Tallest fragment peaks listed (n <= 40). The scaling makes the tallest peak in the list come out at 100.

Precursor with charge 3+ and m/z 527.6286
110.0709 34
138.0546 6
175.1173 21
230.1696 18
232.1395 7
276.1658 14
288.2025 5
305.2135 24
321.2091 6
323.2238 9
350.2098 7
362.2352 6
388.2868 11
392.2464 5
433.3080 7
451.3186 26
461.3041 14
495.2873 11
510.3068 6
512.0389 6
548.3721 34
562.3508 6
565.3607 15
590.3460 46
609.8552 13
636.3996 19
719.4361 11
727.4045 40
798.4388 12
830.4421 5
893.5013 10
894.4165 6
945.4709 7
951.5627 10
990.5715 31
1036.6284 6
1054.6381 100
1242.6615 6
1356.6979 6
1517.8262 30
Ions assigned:
- 451.3186: y1 +K(+304.21)
- 565.3607: y2 +N
- 636.3996: y3 +A
- 362.2352: b1 +(+304.21)-G
- 461.3041: b2 +V
- 590.3460: b3 +E
- 727.4045: b4 +H
- 798.4388: b5 +A
- 945.4709: b6 +M(+15.99)
- 719.4361: y4-CH4SO
- 433.3080: a2
- 562.3508: a3
- 110.0709: imm H
- 305.2135: cleaved tag
Proposed peptide: (+304.21)-GVEHAM(+15.99)ANK(+304.21)
Assignment confidence: very high
Modifications: a TMTpro tag on the N-terminus, oxidation on M6 and a TMTpro tag on K9
Chemical formula: C55[13C]14H115N15[15N]4O20S
Intensity explained: 40%
Backbone bonds with an ion: 8 of 8
Measured neutral mass: 1579.864 Da
Stretches of unproven order: none

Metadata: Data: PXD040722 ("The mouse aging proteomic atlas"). organism=Mus musculus. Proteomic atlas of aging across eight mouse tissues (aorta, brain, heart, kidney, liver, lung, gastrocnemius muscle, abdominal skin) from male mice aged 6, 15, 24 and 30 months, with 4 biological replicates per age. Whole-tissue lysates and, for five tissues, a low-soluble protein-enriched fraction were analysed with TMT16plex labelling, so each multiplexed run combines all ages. Digest: trypsin. Instrument of acquisition: Orbitrap Fusion Lumos.